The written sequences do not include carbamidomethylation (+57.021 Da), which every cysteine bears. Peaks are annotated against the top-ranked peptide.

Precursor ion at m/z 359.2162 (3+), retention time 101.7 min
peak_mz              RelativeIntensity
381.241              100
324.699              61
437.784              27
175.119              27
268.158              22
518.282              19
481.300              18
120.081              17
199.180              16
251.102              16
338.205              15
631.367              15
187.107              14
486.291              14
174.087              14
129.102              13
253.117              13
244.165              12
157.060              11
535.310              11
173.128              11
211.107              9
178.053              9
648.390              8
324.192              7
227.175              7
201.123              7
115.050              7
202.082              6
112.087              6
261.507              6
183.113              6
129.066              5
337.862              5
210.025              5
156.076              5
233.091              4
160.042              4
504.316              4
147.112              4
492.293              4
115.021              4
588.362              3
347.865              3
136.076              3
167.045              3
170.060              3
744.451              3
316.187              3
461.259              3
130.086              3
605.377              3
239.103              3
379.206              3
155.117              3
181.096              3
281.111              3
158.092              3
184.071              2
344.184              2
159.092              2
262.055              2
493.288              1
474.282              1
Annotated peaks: 175.119 [y1], 535.310 [y4], 268.158 [y4^2], 648.390 [y5], 324.699 [y5^2], 381.241 [y6^2], 437.784 [y7^2], 481.300 [y8^2], 202.082 [b2], 158.092 [y1-NH3], 461.259 [y3-NH3], 518.282 [y4-NH3], 631.367 [y5-NH3], 316.187 [y5-NH3^2], 744.451 [y6-NH3], 184.071 [b2-H2O], 174.087 [a2], 173.128 [SL-CO internal], 183.113 [SL-H2O internal], 199.180 [LI-CO internal], 201.123 [SL internal], 227.175 [LI internal], 474.282 [LGFR internal], 112.087 [Imm-R-NH3], 120.081 [Imm-F]
Best hit: NSLILGFRR, probability 0.99
Chemical formula: C48H82N16O12
Calculated mass: 1074.6298 Da
Mass error: -2.8 ppm
Explained intensity: 64%
Bonds covered: 6 of 8
Neutral mass: 1074.627 Da
Residues the ladder does not order: G6-R8

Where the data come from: The study covers Homo sapiens and Mus musculus. The peptides come from proteins digested with trypsin. Acquisition was done on Q Exactive.